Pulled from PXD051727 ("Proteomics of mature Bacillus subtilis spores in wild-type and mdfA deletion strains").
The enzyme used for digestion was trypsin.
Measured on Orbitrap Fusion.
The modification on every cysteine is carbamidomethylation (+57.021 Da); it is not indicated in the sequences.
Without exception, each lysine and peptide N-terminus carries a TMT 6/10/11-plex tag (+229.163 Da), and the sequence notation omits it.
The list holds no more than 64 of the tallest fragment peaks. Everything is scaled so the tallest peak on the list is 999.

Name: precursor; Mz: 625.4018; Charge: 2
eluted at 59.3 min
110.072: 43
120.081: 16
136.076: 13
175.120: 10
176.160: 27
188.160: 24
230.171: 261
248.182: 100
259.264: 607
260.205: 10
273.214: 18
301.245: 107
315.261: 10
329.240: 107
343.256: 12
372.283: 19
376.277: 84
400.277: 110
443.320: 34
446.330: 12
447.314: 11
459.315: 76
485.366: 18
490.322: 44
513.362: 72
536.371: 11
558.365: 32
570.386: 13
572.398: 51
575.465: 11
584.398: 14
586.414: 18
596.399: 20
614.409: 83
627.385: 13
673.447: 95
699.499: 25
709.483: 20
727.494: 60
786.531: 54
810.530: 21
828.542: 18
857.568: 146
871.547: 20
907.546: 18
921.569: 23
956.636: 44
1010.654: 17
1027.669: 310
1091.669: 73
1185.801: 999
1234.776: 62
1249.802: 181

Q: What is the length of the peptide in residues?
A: It has 7 residues.

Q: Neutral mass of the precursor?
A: Evaluating 2 × (m/z − 1.00728) gives 1248.789 Da.

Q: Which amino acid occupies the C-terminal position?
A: It is lysine (K).

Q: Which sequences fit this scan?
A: VALTLM[Oxidation]K - 0.99

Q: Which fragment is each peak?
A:
  230.171 whole tag
  301.245 a1
  329.240 b1
  372.283 a2
  376.277 y1
  400.277 b2
  459.315 y2-CH4SO
  485.366 a3
  513.362 b3
  572.398 y3-CH4SO
  586.414 a4
  596.399 b4-H2O
  614.409 b4
  673.447 y4-CH4SO
  699.499 a5
  709.483 b5-H2O
  727.494 b5
  786.531 y5-CH4SO
  810.530 b6-CH4SO
  857.568 y6-CH4SO
  921.569 y6
  1249.802 parent